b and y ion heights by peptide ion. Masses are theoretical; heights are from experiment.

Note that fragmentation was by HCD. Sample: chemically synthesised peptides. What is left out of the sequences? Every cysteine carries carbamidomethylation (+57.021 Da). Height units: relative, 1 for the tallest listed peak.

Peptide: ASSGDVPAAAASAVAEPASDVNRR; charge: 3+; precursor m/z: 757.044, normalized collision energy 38
159.076 , 0.12 (b2)
175.119 , 0.31 (y1)
272.669 , 0.02 (y4 2+)
331.220 , 0.02 (y2)
418.157 , 0.10 (b5)
457.744 , 0.18 (y8 2+)
517.225 , 0.02 (b6)
522.265 , 0.12 (y9 2+)
544.331 , 0.19 (y4)
557.784 , 0.05 (y10 2+)
607.318 , 0.06 (y11 2+)
642.836 , 0.06 (y12 2+)
686.352 , 0.13 (y13 2+)
721.871 , 0.10 (y14 2+)
757.390 , 0.44 (y15 2+)
792.908 , 0.15 (y16 2+)
828.427 , 0.17 (y17 2+)
876.953 , 1.00 (y18 2+)
914.480 , 0.19 (y8)
926.487 , 0.11 (y19 2+)
984.001 , 0.01 (y20 2+)
1012.511 , 0.02 (y21 2+)
1043.523 , 0.03 (y9)
1056.027 , 0.02 (y22 2+)
1099.543 , 0.02 (y23 2+)
1114.560 , 0.06 (y10)
1371.698 , 0.05 (y13)

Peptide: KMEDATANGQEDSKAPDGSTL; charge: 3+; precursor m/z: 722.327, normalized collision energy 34
132.102 , 0.96 (y1)
233.150 , 1.00 (y2)
260.143 , 0.14 (b2)
389.185 , 0.27 (b3)
459.703 , 0.29 (b9 2+)
504.212 , 0.34 (b4)
575.249 , 0.41 (b5)
588.253 , 0.09 (b11 2+)
589.283 , 0.58 (y6)
624.291 , 0.09 (y12 2+)
660.320 , 0.27 (y7)
676.297 , 0.61 (b6)
747.334 , 0.57 (b7)
788.415 , 0.11 (y8)
788.849 , 0.22 (b15 2+)
861.377 , 0.28 (b8)
875.447 , 0.20 (y9)
918.399 , 0.30 (b9)
990.474 , 0.25 (y10)
1046.457 , 0.15 (b10)
1119.516 , 0.13 (y11)

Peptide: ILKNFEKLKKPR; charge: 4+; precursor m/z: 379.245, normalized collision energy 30
136.589 , 0.01 (y2 2+)
175.119 , 0.24 (y1)
227.175 , 0.02 (b2)
264.684 , 0.05 (y4 2+)
272.172 , 0.34 (y2)
321.227 , 0.05 (y5 2+)
349.222 , 0.01 (y8 3+)
385.274 , 0.13 (y6 2+)
400.267 , 0.23 (y3)
429.935 , 0.45 (y10 3+)
449.795 , 0.09 (y7 2+)
467.629 , 0.52 (y11 3+)
523.329 , 0.22 (y8 2+)
528.362 , 0.22 (y4)
580.351 , 1.00 (y9 2+)
641.446 , 0.14 (y5)
644.398 , 0.29 (y10 2+)
769.541 , 0.07 (y6)
898.583 , 0.05 (y7)

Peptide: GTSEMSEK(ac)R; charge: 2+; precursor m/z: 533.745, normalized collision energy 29
159.076 , 0.17 (b2)
175.119 , 0.11 (y1)
345.224 , 0.16 (y2)
346.673 , 0.10 (y5 2+)
375.151 , 0.08 (b4)
454.711 , 0.04 (y7 2+)
474.267 , 0.21 (y3)
561.299 , 1.00 (y4)
692.340 , 0.94 (y5)
821.382 , 0.28 (y6)
908.414 , 0.46 (y7)

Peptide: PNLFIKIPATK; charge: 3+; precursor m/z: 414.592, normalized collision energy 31
147.113 , 0.12 (y1)
208.629 , 0.25 (y4 2+)
212.103 , 0.32 (b2)
248.160 , 0.29 (y2)
265.171 , 0.02 (y5 2+)
319.198 , 0.14 (y3)
325.187 , 0.41 (b3)
329.218 , 0.03 (y6 2+)
385.760 , 0.02 (y7 2+)
413.763 , 0.07 (b7 2+)
416.250 , 1.00 (y4)
459.295 , 0.06 (y8 2+)
472.255 , 0.35 (b4)
515.837 , 0.05 (y9 2+)
529.334 , 0.15 (y5)
572.858 , 0.07 (y10 2+)
585.340 , 0.12 (b5)
657.429 , 0.09 (y6)
713.434 , 0.05 (b6)
770.513 , 0.05 (y7)
826.519 , 0.01 (b7)
917.582 , 0.03 (y8)

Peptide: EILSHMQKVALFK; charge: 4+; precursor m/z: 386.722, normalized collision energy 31
147.113 , 0.59 (y1)
243.134 , 0.03 (b2)
289.189 , 0.05 (y5 2+)
294.181 , 0.85 (y2)
353.237 , 0.03 (y6 2+)
367.879 , 0.30 (y9 3+)
396.890 , 0.47 (y10 3+)
407.265 , 0.29 (y3)
434.585 , 0.29 (y11 3+)
478.302 , 1.00 (y4)
482.786 , 0.22 (y8 2+)
551.315 , 0.41 (y9 2+)
577.371 , 0.32 (y5)
594.832 , 0.63 (y10 2+)
651.374 , 0.07 (y11 2+)
705.466 , 0.15 (y6)
833.524 , 0.09 (y7)
964.565 , 0.20 (y8)